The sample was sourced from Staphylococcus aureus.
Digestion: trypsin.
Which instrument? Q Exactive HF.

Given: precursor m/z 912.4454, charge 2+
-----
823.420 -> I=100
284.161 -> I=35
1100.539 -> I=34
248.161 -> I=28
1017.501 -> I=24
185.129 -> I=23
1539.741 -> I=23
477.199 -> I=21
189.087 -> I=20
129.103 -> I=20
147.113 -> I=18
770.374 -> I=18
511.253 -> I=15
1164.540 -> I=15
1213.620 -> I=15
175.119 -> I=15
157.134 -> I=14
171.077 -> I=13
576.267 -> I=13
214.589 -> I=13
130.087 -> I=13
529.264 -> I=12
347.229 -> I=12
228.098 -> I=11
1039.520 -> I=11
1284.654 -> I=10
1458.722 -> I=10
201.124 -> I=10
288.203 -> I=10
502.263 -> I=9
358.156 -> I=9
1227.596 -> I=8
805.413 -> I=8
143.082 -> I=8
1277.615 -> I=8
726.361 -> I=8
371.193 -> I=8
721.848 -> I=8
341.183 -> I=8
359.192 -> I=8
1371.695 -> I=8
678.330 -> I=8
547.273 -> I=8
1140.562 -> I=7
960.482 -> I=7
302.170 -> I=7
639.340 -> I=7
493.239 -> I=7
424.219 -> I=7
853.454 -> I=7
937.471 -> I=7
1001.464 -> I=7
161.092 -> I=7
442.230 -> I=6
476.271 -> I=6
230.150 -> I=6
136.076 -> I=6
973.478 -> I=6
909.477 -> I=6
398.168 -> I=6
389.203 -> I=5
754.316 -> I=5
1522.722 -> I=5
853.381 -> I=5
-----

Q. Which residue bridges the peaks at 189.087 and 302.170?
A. The observed gap, 113.083, agrees with the residue mass of leucine or isoleucine (L/I), 113.084.

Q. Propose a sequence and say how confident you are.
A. STLSSAIM(ox)GHPSYEVTK
How sure: 99%
Alternative assignments: none

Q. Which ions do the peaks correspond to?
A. 129.103: y1-H2O, 130.087: y1-NH3, 136.076: Imm-Y, 147.113: y1, 161.092: a2, 171.077: b2-H2O, 189.087: b2, 201.124: int LS, 230.150: y2-H2O, 248.161: y2, 284.161: b3-H2O, 302.170: b3, 347.229: y3, 359.192: int LSSA, 371.193: b4-H2O, 389.203: b4, 476.271: y4, 477.199: int PSYE, 529.264: b6-H2O, 547.273: b6, 576.267: int PSYEV, 639.340: y5, 726.361: y6, 805.413: y7-H2O, 823.420: y7, 937.471: b10-CH4SO, 960.482: y8, 973.478: a10, 1001.464: b10, 1017.501: y9, 1100.539: y10-CH4SO, 1164.540: y10, 1213.620: y11-CH4SO, 1277.615: y11, 1284.654: y12-CH4SO, 1371.695: y13-CH4SO, 1458.722: y14-CH4SO, 1522.722: y14
Likely co-fragmented peptide: ALVPSGASTGEHEAVELR, charge 2, m/z 911.97; its peaks: 175.119: y1, 185.129: b2, 288.203: y2, 853.454: y7, 1039.520: y9, 1140.562: y10, 1227.596: y11, 1539.741: y15